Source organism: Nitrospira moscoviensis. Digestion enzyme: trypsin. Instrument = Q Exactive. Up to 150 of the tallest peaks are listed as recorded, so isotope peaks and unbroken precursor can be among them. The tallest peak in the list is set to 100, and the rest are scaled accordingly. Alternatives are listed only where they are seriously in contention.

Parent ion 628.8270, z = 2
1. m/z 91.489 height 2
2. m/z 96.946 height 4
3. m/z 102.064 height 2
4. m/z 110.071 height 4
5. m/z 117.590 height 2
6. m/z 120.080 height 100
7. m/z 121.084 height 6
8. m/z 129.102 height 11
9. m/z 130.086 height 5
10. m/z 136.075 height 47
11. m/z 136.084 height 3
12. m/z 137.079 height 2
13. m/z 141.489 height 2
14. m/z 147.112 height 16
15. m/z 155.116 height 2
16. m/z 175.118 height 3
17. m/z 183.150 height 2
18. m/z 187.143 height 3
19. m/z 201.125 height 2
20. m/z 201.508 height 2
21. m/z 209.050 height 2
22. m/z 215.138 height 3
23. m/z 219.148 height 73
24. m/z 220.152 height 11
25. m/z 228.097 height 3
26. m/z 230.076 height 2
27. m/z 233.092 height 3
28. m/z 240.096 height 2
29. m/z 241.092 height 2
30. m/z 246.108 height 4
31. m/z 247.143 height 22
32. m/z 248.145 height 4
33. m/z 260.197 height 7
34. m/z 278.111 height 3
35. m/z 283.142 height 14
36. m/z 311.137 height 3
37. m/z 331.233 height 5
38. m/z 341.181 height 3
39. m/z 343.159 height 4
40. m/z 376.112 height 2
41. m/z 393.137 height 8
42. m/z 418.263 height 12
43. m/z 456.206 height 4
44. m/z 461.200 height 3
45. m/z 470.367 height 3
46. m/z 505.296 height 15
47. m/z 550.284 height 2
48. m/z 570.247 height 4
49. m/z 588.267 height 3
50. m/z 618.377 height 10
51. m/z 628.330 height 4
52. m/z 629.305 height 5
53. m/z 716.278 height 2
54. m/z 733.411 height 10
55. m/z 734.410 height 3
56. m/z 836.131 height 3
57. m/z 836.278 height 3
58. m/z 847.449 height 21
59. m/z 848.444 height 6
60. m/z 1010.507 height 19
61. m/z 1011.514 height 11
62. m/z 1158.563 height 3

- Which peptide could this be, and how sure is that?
  VFYNDLSSAIK
ID confidence: 0.99
Other possibilities: none

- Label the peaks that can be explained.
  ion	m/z
Imm-F	120.080
a2	219.148
Imm-Y	136.075
b2	247.143
y8	847.449
y9	1010.507
y1	147.112
y5	505.296
internal FY-CO	283.142
y4	418.263
y9 isotope	1011.514
y1-H2O	129.102
a2 isotope	220.152
y7	733.411
y6	618.377
internal YND	393.137
y2	260.197
Imm-F isotope	121.084
y1-NH3	130.086
y3	331.233
b2 isotope	248.145
internal NDL	343.159
internal SSA	246.108
internal SSA-H2O	228.097
internal YN	278.111
y7 isotope	734.410
internal FY	311.137
Imm-Y isotope	137.079
internal ND	230.076

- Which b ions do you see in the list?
  b2.

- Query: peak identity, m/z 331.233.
  It is y3 at m/z 331.233: the last 3 residues (AIK), charge 1+.

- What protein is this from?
  STAS/SEC14 domain-containing protein (NITMOv2_1897, A0A0K2GCJ1), residues 102 to 112.